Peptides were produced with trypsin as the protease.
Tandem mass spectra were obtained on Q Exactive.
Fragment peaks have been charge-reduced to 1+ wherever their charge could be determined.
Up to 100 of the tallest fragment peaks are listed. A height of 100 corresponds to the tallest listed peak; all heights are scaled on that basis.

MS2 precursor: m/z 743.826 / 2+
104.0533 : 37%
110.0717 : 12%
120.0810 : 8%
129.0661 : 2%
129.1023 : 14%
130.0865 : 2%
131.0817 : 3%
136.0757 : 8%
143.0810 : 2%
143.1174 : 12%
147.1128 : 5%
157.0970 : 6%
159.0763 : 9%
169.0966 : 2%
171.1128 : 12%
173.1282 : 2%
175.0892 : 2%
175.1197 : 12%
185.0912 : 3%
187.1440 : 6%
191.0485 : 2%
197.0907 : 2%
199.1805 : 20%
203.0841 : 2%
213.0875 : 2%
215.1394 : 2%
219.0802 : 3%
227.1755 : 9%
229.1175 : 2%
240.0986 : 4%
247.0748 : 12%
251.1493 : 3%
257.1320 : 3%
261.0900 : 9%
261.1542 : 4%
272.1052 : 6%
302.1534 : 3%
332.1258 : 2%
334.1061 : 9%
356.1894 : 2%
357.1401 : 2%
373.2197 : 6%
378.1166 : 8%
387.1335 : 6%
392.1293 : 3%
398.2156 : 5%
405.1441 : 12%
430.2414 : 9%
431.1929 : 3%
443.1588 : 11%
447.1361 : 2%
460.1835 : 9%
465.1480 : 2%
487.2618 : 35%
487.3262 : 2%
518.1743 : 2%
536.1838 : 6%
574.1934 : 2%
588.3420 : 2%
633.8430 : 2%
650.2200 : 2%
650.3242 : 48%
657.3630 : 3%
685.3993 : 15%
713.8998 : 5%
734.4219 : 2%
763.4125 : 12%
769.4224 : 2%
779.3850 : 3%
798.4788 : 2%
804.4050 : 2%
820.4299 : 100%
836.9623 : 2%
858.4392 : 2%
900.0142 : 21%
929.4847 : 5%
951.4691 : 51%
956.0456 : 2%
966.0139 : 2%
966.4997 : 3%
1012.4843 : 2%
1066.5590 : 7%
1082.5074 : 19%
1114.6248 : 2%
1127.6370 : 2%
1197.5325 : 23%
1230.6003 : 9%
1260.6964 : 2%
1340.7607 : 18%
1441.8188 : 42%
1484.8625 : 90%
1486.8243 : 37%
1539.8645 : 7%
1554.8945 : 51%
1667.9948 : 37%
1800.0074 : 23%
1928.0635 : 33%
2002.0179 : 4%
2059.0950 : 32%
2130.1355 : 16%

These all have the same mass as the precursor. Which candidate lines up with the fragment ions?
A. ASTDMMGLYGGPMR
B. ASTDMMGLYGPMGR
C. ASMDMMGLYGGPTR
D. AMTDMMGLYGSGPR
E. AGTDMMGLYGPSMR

C; ASMDMMGLYGGPTR. Compare the matched b and y ions: 2 for A, 2 for B, 13 for C, 2 for D and 2 for E.

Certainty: confident, 99%
Ions assigned: y1 = 175.1197; y3 = 373.2197; y4 = 430.2414; y5 = 487.2618; y6 = 650.3242; y7 = 763.4125; y8 = 820.4299; y9 = 951.4691; y10 = 1082.5074; y11 = 1197.5325; b2 = 159.0763; b4 = 405.1441; b5 = 536.1838; y3-17 = 356.1894; b3-18 = 272.1052; b4-18 = 387.1335; b5-18 = 518.1743; a2 = 131.0817; MGL internal = 302.1534; SMD internal = 334.1061; MDM internal = 378.1166; SMDM internal = 465.1480; imm M = 104.0533; imm Y = 136.0757